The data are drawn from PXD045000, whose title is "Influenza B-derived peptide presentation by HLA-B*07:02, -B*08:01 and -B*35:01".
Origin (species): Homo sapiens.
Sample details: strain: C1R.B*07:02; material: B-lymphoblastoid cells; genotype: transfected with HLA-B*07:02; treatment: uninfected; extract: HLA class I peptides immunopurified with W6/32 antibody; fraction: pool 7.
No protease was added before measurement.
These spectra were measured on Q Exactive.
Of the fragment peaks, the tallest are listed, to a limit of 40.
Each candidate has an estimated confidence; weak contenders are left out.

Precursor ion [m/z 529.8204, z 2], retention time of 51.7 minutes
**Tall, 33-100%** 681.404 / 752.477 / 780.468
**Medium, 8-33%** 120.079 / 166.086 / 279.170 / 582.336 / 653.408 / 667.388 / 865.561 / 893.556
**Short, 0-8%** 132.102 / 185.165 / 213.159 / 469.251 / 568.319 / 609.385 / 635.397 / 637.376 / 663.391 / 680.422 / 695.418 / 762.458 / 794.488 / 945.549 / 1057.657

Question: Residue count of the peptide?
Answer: 9 residues in total.

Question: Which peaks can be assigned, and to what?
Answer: y1 +F at 166.086, y2 +L at 279.170, y8 at 945.549, b5 at 582.336, b6 +V at 681.404, b7 +V at 780.468, b8 +L at 893.556, b6-H2O at 663.391, b7-H2O at 762.458, a6 at 653.408, a7 at 752.477, a8 at 865.561, int(VL-CO) at 185.165, int(VL) at 213.159, int(PRNT) at 469.251, int(PRNTV) at 568.319, int(PRNTVV) at 667.388, F immonium at 120.079

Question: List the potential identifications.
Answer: LPRNTVVLF
Probability correct: 0.99

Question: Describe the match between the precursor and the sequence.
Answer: Calculation gives m/z 529.8215, hence an error of -2.0 ppm.

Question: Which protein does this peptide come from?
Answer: Stomatin-like protein 2, mitochondrial (STOML2, Q9UJZ1), residues 32 to 40.

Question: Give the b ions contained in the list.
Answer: b5, b6, b7 and b8.

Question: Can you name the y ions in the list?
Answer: y1, y2 and y8.